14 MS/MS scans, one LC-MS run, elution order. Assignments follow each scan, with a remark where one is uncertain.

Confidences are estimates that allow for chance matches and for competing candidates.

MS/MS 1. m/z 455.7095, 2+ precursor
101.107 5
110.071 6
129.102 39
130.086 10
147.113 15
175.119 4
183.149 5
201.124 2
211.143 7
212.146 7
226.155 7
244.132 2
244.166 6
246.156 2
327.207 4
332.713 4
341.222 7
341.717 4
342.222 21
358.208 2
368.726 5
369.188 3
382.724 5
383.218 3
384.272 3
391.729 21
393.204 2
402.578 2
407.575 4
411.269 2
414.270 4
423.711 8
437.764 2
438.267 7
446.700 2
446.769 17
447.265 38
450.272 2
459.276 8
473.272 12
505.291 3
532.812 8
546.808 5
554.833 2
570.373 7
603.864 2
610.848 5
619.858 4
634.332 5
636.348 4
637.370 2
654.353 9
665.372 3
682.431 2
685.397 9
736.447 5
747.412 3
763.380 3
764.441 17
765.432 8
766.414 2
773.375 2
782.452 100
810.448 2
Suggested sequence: M[Oxidation]EEMKAR [90%]
PTMs: oxidation on M1 | Mass error: -0.4 ppm
Fragment assignments:
- 101.107: K immonium
- 175.119: y1
- 246.156: y2
- 423.711: p-CH4SO++
- 446.700: p-H2O++
- 505.291: y4
- 634.332: y5
- 763.380: y6
Probable co-eluting peptide: KPDRPAVK, 2+, precursor 455.78. Ions: y1 147.113, b2 226.155, y4 414.270, y5 570.373, b6 665.372, y6 685.397, b7 764.441, y7 782.452

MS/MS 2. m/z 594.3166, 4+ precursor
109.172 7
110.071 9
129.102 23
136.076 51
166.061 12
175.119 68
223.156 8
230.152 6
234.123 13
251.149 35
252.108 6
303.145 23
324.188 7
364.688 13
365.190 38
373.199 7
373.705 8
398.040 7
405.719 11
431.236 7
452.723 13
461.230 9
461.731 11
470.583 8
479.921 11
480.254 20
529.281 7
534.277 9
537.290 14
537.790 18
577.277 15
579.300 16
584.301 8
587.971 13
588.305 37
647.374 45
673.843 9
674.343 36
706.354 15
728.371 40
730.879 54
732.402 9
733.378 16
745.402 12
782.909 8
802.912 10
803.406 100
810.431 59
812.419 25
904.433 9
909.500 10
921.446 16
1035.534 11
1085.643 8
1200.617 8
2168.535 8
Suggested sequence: LHNPDYGKKPSEVVYGDVTKK [90%]
PTMs: none | Mass error: +1.9 ppm
Fragment assignments:
- 110.071: H immonium
- 129.102: y1-H2O
- 136.076: Y immonium
- 223.156: a2
- 251.149: b2
- 324.188: y6++
- 365.190: b3
- 405.719: y7++
- 577.277: b5
- 647.374: y6
- 733.378: b13++
- 782.909: b14++
- 810.431: y7
- 909.500: y8
- 1035.534: b9-H2O

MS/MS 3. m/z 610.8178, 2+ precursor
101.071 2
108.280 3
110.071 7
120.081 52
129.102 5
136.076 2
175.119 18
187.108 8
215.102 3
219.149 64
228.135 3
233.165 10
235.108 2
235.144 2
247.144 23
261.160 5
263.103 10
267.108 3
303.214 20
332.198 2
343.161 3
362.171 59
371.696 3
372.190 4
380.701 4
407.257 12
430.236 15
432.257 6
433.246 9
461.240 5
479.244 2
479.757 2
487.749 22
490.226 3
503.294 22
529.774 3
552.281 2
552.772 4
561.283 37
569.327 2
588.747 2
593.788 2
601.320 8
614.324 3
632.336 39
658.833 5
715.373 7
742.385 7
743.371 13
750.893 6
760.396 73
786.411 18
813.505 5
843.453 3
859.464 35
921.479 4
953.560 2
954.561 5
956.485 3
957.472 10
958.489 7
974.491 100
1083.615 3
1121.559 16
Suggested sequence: VFDVQEAEKR [99%]
PTMs: none | Mass error: +1.1 ppm
Fragment assignments:
- 101.071: Q immonium
- 120.081: F immonium
- 175.119: y1
- 187.108: int(DV-CO)
- 215.102: int(DV)
- 219.149: a2
- 228.135: int(VQ)
- 235.108: int(FD-CO)
- 247.144: b2
- 263.103: int(FD)
- 303.214: y2
- 343.161: int(DVQ)
- 362.171: b3
- 371.696: y6-H2O++
- 372.190: y6-NH3++
- 380.701: y6++
- 430.236: y7++
- 432.257: y3
- 433.246: a4
- 461.240: b4
- 487.749: y8++
- 490.226: int(FDVQ)
- 503.294: y4
- 552.281: y9-H2O++
- 552.772: y9-NH3++
- 561.283: y9++
- 614.324: y5-H2O
- 632.336: y5
- 742.385: y6-H2O
- 743.371: y6-NH3
- 760.396: y6
- 859.464: y7
- 956.485: y8-H2O
- 957.472: y8-NH3
- 974.491: y8
- 1121.559: y9

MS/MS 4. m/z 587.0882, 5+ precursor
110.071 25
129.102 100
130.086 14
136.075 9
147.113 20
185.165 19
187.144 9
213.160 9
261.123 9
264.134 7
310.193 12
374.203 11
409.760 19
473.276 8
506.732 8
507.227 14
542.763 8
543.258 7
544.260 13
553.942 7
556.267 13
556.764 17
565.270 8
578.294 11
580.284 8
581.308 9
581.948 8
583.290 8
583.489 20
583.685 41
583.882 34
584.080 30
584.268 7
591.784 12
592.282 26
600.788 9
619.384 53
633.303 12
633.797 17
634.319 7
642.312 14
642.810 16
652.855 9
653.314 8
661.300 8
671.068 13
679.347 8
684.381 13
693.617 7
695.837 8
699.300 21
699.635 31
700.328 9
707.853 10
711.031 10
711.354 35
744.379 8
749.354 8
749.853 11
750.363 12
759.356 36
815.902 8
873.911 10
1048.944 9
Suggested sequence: QYEHRASGTVATICGHDGDDAKPYLVK [90%]
PTMs: none | Mass error: +2.2 ppm
Fragment assignments:
- 110.071: H immonium
- 129.102: y1-H2O
- 130.086: y1-NH3
- 136.075: Y immonium
- 147.113: y1
- 185.165: int(LV-CO)
- 213.160: int(LV)
- 261.123: int(PY)
- 264.134: a2
- 310.193: y5++
- 409.760: y7++
- 473.276: int(PYLV)
- 506.732: b9-H2O++
- 507.227: b9-NH3++
- 544.260: y15+++
- 556.267: b10-H2O++
- 556.764: b10-NH3++
- 565.270: b10++
- 583.489: p-H2O^5
- 583.685: p-NH3^5
- 583.882: p-NH3^5 isotope
- 584.080: p-NH3^5 2nd isotope
- 591.784: b11-H2O++
- 592.282: b11-NH3++
- 600.788: b11++
- 619.384: y5
- 642.312: b12-H2O++
- 642.810: b12-NH3++
- 679.347: y12++
- 707.853: b13++
- 750.363: b14-H2O++
- 759.356: b14++
- 815.902: y15++
- 1048.944: b20-NH3++

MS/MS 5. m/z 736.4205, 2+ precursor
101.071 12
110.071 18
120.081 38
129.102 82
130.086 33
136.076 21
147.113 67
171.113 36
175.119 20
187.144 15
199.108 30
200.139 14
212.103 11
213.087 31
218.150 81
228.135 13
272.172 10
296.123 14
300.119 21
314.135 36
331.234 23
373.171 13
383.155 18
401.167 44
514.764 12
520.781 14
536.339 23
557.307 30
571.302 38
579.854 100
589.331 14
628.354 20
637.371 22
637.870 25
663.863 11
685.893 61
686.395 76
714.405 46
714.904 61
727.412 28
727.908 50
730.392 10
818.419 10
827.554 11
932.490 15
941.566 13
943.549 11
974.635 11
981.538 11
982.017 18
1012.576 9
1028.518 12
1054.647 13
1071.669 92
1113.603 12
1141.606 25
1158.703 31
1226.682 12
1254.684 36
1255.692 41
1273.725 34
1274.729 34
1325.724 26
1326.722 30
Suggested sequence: TPDSPFIRNLLAK [99%]
PTMs: none | Mass error: +4.7 ppm
Fragment assignments:
- 120.081: F immonium
- 129.102: y1-H2O
- 130.086: y1-NH3
- 147.113: y1
- 171.113: a2
- 199.108: b2
- 200.139: y2-H2O
- 213.087: int(PD)
- 218.150: y2
- 228.135: int(NL)
- 296.123: b3-H2O
- 300.119: int(PDS)
- 314.135: b3
- 331.234: y3
- 373.171: a4
- 383.155: b4-H2O
- 401.167: b4
- 514.764: b9++
- 536.339: y9++
- 571.302: b10++
- 579.854: y10++
- 628.354: int(PFIRN)
- 637.371: y11++
- 637.870: y11++ isotope
- 685.893: y12++
- 686.395: y12++ isotope
- 727.412: p-H2O++
- 727.908: p-NH3++
- 827.554: y7
- 1028.518: b9
- 1054.647: y9-NH3
- 1071.669: y9
- 1113.603: a10
- 1141.606: b10
- 1158.703: y10
- 1226.682: a11
- 1254.684: b11
- 1255.692: b11 isotope
- 1273.725: y11
- 1274.729: y11 isotope
- 1325.724: b12
- 1326.722: b12 isotope

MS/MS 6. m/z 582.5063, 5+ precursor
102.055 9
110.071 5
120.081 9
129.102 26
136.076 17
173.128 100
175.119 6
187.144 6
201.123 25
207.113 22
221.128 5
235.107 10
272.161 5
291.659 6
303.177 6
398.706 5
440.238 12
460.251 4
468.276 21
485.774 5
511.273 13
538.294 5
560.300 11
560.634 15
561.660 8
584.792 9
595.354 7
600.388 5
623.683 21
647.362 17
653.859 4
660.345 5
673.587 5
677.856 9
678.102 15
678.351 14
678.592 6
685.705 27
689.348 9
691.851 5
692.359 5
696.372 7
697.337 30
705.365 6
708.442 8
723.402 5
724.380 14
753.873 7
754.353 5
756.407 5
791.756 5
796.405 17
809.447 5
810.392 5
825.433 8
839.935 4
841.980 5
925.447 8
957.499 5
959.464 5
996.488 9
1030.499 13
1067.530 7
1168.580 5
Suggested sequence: SIAYTFLYRDPAKTLTAAEVDAAHQR [99%]
PTMs: none | Mass error: +2.5 ppm
Fragment assignments:
- 102.055: E immonium
- 110.071: H immonium
- 120.081: F immonium
- 136.076: Y immonium
- 173.128: a2
- 175.119: y1
- 201.123: b2
- 207.113: int(AY-CO)
- 235.107: int(AY)
- 272.161: b3
- 291.659: y5++
- 303.177: y2
- 398.706: y7++
- 440.238: y3
- 511.273: y4
- 560.300: y16+++
- 560.634: y16+++ isotope
- 584.792: y11++
- 691.851: y13++
- 692.359: y13++ isotope
- 697.337: y6
- 791.756: y21+++
- 796.405: y7
- 825.433: y22+++
- 925.447: y8
- 996.488: y9
- 1067.530: y10
- 1168.580: y11

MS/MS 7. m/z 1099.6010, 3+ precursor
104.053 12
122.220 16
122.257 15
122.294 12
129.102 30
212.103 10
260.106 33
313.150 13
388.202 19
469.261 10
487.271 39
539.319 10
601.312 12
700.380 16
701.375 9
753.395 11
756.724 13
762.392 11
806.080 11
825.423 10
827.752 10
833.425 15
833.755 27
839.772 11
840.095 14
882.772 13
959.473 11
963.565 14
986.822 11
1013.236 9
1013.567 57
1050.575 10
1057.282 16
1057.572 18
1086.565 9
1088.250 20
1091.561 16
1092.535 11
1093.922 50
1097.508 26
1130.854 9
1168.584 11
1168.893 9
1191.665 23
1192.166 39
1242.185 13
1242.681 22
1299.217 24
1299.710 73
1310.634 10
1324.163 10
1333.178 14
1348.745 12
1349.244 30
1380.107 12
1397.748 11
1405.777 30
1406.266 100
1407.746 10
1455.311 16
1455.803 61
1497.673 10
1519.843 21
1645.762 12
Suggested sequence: MQKVNVNTPITITGRHVEVTDAIREFVTK [90%]
PTMs: none | Mass error: +3.1 ppm
Fragment assignments:
- 104.053: M immonium
- 129.102: y1-H2O
- 260.106: b2
- 313.150: int(NTP)
- 388.202: b3
- 469.261: b4-H2O
- 487.271: b4
- 601.312: b5
- 700.380: b6
- 963.565: y8
- 1013.236: y27+++
- 1050.575: b19-H2O++
- 1093.922: p-NH3+++
- 1191.665: y21++
- 1192.166: y21++ isotope
- 1242.185: y22++
- 1242.681: y22++ isotope
- 1299.217: y23++
- 1348.745: y24++
- 1349.244: y24++ isotope
- 1405.777: y25++
- 1407.746: y12
- 1455.311: y26++

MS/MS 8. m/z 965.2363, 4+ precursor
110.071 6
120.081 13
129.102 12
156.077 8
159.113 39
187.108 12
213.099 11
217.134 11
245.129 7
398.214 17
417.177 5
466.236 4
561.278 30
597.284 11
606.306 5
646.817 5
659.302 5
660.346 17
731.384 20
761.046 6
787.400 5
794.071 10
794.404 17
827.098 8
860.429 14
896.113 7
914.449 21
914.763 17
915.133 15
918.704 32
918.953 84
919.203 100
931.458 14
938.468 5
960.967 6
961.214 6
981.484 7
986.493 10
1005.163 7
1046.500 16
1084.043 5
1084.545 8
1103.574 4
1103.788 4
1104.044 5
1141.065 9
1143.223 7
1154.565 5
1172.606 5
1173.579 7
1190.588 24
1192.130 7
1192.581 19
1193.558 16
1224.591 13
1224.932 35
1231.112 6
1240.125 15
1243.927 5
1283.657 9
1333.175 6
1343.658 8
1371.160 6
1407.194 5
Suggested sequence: SVPFGDELKAQPQGGGVTLREADGGVVFDAEAVYGKGH [90%]
PTMs: none | Mass error: +3.6 ppm
Fragment assignments:
- 110.071: H immonium
- 120.081: F immonium
- 156.077: y1
- 159.113: a2
- 187.108: b2
- 213.099: y2
- 217.134: int(PF-CO)
- 245.129: int(PF)
- 398.214: y4
- 417.177: int(PFGD)
- 466.236: y9++
- 561.278: y5
- 597.284: y11++
- 646.817: y12++
- 659.302: int(PFGDEL)
- 660.346: y6
- 731.384: y7
- 860.429: y8
- 896.113: y27+++
- 914.449: y9-NH3
- 918.704: y36++++
- 918.953: y36++++ isotope
- 919.203: y36++++ 2nd isotope
- 931.458: y9
- 960.967: p-NH3++++
- 961.214: p-NH3++++ isotope
- 1005.163: y30+++
- 1046.500: y10
- 1143.223: y34+++
- 1172.606: b11
- 1193.558: y11
- 1224.591: y36+++
- 1224.932: y36+++ isotope
- 1231.112: y25++
- 1283.657: b26++
- 1333.175: b27++
- 1343.658: y27++

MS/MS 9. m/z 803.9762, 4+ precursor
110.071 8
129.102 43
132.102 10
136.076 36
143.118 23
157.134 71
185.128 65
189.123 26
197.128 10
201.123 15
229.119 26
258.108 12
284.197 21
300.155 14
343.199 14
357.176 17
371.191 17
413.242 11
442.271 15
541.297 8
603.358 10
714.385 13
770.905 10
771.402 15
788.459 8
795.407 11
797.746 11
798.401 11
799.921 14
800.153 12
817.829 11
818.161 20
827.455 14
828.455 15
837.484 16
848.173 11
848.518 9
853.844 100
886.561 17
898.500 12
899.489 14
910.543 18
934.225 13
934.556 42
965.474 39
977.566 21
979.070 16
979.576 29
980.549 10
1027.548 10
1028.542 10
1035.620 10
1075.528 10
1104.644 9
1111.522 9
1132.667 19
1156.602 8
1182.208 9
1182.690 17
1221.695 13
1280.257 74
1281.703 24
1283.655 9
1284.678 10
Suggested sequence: AIVEAGIPVVGHIGLLPQKVLEEGGYKIKGK [90%]
PTMs: none | Mass error: +1.9 ppm
Fragment assignments:
- 110.071: H immonium
- 129.102: y1-H2O
- 136.076: Y immonium
- 157.134: a2
- 185.128: b2
- 197.128: int(PV)
- 201.123: int(VE-CO)
- 229.119: int(VE)
- 258.108: int(EAG)
- 284.197: b3
- 300.155: int(VEA)
- 357.176: int(VEAG)
- 371.191: int(EAGI)
- 413.242: b4
- 541.297: b6
- 788.459: b23+++
- 837.484: y15++
- 853.844: y24+++
- 910.543: y26+++
- 934.225: y27+++
- 934.556: y27+++ isotope
- 979.070: y18++
- 979.576: y9
- 1035.620: y19++
- 1132.667: y21++
- 1182.208: b23++
- 1221.695: y11
- 1280.257: y24++
Probable co-eluting peptide: RVTLEDLAEQQKEIGCDYGAGI, 3+, precursor 803.40. Ions: y1 132.102, y2 189.123, b6 714.385, b8 898.500, b9 1027.548, b11 1283.655

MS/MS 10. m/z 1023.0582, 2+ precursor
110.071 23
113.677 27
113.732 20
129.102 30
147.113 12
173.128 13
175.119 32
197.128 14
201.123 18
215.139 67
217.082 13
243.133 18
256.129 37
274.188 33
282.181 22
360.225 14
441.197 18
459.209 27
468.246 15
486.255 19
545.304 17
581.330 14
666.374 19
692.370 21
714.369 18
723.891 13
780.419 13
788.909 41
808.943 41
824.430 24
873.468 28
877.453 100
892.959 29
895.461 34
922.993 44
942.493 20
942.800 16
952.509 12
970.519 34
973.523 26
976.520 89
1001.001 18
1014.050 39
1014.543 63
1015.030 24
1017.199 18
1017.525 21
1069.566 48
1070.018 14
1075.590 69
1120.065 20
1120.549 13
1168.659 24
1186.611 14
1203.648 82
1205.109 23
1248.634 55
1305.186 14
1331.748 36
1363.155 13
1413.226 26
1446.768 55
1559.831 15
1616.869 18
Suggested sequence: VTVEGIDKQVVGQFAAEVR [99%]
PTMs: none | Mass error: +3.2 ppm
Fragment assignments:
- 173.128: a2
- 175.119: y1
- 201.123: b2
- 274.188: y2
- 282.181: b3-H2O
- 468.246: b5-H2O
- 486.255: b5
- 545.304: y5
- 581.330: b6-H2O
- 666.374: y12++
- 692.370: y6
- 714.369: b7
- 723.891: y13++
- 780.419: y14++
- 808.943: y15++
- 873.468: y16++
- 877.453: y8
- 922.993: y17++
- 952.509: b9-H2O
- 970.519: b9
- 973.523: y18++
- 976.520: y9
- 1014.050: p-H2O++
- 1014.543: p-NH3++
- 1075.590: y10
- 1168.659: b11
- 1186.611: y11-NH3
- 1203.648: y11
- 1331.748: y12
- 1446.768: y13
- 1616.869: y15

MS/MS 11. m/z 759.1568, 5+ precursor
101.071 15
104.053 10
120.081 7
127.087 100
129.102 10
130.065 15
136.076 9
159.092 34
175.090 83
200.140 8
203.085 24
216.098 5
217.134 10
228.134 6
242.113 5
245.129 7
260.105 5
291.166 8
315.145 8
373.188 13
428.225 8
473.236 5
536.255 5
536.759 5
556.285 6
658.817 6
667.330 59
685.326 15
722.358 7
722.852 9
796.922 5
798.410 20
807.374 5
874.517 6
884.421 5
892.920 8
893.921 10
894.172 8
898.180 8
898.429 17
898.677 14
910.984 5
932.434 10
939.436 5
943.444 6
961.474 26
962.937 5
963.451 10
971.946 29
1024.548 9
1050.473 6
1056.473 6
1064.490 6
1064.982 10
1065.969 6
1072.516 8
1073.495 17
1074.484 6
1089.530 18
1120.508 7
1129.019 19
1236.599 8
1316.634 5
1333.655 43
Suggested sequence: AMGTTNVDSSRFKDSMSITDWQPFQYLEQHGSK [90%]
PTMs: none | Mass error: +3.2 ppm
Fragment assignments:
- 101.071: Q immonium
- 104.053: M immonium
- 120.081: F immonium
- 129.102: y1-H2O
- 136.076: Y immonium
- 159.092: W immonium
- 175.090: a2
- 203.085: b2
- 216.098: int(TN)
- 217.134: int(PF-CO)
- 245.129: int(PF)
- 260.105: b3
- 291.166: y3
- 315.145: int(WQ)
- 373.188: int(QPF)
- 428.225: y4
- 536.759: y9-NH3++
- 556.285: y5
- 658.817: y11-NH3++
- 667.330: y11++
- 685.326: y6
- 722.358: y12-H2O++
- 722.852: y12-NH3++
- 798.410: y7
- 932.434: y15++
- 943.444: y23+++
- 961.474: y8
- 1089.530: y9
- 1120.508: b11
- 1236.599: y10
- 1316.634: y11-NH3
- 1333.655: y11

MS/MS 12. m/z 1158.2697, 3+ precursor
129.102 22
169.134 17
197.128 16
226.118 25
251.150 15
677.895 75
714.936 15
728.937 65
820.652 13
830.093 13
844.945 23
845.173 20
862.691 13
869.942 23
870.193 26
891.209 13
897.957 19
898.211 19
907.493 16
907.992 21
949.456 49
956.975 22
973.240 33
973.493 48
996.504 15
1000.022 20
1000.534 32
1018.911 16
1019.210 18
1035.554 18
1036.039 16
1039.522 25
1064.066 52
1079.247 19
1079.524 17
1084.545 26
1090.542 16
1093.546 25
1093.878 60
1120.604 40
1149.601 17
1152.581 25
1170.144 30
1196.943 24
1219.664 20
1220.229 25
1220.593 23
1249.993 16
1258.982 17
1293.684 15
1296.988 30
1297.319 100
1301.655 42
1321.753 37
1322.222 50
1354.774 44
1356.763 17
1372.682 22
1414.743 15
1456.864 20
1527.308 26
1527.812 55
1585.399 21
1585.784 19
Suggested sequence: QLVEADKCGTQKLLDDATLAKADLEAQQESLK [60%]
Fragment assignments:
- 129.102: y1-H2O
- 956.975: b18-NH3++
- 973.493: y18++
- 1152.581: p-NH3+++
- 1293.684: y24++
- 1301.655: b12
- 1414.743: b13
- 1527.812: b14

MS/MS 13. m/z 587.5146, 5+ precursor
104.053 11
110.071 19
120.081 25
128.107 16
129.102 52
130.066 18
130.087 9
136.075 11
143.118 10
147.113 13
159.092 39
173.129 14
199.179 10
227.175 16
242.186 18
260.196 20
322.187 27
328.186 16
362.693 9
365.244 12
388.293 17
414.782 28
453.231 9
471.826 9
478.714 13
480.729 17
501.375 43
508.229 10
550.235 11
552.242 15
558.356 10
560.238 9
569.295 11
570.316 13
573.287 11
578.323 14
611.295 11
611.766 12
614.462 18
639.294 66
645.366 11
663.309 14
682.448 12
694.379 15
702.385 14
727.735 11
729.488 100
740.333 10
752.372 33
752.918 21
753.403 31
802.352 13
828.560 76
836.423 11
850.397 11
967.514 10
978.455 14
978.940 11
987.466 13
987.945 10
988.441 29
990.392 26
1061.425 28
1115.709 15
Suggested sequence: IAHMGELTM[Oxidation]NDMRSITSSIVDILKLK with an M+1 precursor [50%]; else IAHMGELTM[Oxidation]DDMRSITSSIVDILKLK [20%]; else IAHMGELTMDDM[Oxidation]RSITSSIVDILKLK [15%]
Fragment assignments for the leading candidate:
- 104.053: M immonium
- 110.071: H immonium
- 129.102: y1-H2O
- 130.087: y1-NH3
- 147.113: y1
- 199.179: int(IL-CO)
- 227.175: int(IL)
- 242.186: y2-H2O
- 260.196: y2
- 322.187: b3
- 328.186: int(IVD)
- 365.244: y6++
- 388.293: y3
- 414.782: y7++
- 453.231: b4
- 501.375: y4
- 558.356: y10++
- 611.295: a6
- 614.462: y5
- 639.294: b6
- 727.735: y19+++
- 729.488: y6
- 752.372: b7
- 802.352: b14++
- 828.560: y7
- 850.397: b15-NH3++
- 987.466: b18-H2O++
- 987.945: b18-NH3++
- 988.441: b18-NH3++ isotope
- 1115.709: y10

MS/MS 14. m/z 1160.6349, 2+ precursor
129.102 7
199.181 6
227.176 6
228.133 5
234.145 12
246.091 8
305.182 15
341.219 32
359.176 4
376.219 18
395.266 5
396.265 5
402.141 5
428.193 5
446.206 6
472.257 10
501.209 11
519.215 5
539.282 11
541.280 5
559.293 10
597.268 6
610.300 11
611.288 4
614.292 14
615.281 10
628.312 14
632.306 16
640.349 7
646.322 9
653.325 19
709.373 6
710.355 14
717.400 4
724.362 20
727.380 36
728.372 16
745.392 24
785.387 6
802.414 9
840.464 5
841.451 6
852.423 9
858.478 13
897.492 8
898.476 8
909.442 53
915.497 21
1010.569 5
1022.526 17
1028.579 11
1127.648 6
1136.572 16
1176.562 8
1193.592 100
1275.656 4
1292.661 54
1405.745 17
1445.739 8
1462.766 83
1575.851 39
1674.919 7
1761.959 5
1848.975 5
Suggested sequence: IINMSSVIGLVGNIGQANYAASK [90%]
PTMs: none | Mass error: +12.7 ppm
Fragment assignments:
- 129.102: y1-H2O
- 199.181: a2
- 227.176: b2
- 228.133: int(IN)
- 234.145: y2
- 246.091: int(NM)
- 305.182: y3
- 341.219: b3
- 359.176: int(INM)
- 376.219: y4
- 446.206: int(INMS)
- 472.257: b4
- 539.282: y5
- 541.280: b5-H2O
- 559.293: b5
- 628.312: b6-H2O
- 646.322: b6
- 653.325: y6
- 717.400: a7
- 724.362: y7
- 727.380: b7-H2O
- 728.372: b7-NH3
- 745.392: b7
- 840.464: b8-H2O
- 841.451: b8-NH3
- 852.423: y8
- 858.478: b8
- 897.492: b9-H2O
- 898.476: b9-NH3
- 909.442: y9
- 915.497: b9
- 1010.569: b10-H2O
- 1022.526: y10
- 1028.579: b10
- 1127.648: b11
- 1136.572: y11
- 1176.562: y12-NH3
- 1193.592: y12
- 1292.661: y13
- 1405.745: y14
- 1445.739: y15-NH3
- 1462.766: y15
- 1575.851: y16
- 1674.919: y17
- 1761.959: y18
- 1848.975: y19

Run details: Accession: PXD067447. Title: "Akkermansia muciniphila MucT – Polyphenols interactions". The material is from Akkermansia muciniphila ATCC BAA-835. Experimental condition: strain: MucT (ATCC BAA-835); material: cells; medium: basal medium; treatment: vehicle control; time: 21 h. Protease: trypsin. Run on Orbitrap Exploris 480, fragmented with HCD.